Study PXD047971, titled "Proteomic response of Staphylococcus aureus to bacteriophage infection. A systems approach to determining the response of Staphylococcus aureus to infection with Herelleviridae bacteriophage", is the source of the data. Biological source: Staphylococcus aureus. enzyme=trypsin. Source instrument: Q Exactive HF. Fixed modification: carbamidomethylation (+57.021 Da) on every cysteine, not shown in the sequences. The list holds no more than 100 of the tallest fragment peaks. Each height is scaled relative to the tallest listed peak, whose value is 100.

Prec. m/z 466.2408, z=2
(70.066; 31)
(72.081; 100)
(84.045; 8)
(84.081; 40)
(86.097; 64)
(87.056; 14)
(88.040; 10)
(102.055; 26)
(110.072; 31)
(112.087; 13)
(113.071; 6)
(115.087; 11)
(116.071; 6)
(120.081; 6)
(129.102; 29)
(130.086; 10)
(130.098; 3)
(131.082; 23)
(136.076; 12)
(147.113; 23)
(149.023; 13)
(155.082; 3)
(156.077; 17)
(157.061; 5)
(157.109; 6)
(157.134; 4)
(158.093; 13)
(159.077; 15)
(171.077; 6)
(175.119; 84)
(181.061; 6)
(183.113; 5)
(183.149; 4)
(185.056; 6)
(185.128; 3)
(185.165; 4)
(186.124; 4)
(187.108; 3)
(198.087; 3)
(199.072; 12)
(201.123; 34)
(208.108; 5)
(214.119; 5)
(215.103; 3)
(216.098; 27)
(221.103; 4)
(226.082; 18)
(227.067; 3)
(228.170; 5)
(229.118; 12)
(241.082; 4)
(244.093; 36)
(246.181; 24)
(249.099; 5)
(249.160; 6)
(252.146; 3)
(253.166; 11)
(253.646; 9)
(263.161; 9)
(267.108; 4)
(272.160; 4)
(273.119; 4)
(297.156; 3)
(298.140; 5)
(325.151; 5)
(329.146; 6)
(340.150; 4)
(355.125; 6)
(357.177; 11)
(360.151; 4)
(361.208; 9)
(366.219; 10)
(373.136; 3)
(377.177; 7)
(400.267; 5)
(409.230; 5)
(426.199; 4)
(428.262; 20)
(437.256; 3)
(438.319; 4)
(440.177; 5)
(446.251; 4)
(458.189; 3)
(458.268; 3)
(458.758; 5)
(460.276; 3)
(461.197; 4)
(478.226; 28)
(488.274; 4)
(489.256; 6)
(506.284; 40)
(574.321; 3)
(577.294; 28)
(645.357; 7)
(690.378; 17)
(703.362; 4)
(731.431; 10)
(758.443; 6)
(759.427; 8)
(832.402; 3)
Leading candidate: VEENVDVK (confidence 0.99)
Mods: none
Molecular formula: C39H66N10O16
Monoisotopic mass: 930.4658 Da
Matched intensity: 30%
Protein: Phosphoglucosamine mutase (glmM, P65704)
Location: 386-393
Protein's organism: Staphylococcus aureus
Precursor neutral mass: 930.467 Da
Residues the ladder does not order: none
Annotation: 147.11 = y1, 246.18 = y2, 361.21 = y3, 460.28 = y4, 574.32 = y5, 703.36 = y6, 832.40 = y7, 229.12 = b2, 129.10 = y1-18, 130.09 = y1-17, 228.17 = y2-18, 340.15 = b3-18, 201.12 = a2, 72.08 = imm. V, 84.05 = imm. E-18, 84.08 = imm. K-17, 87.06 = imm. N, 88.04 = imm. D, 102.06 = imm. E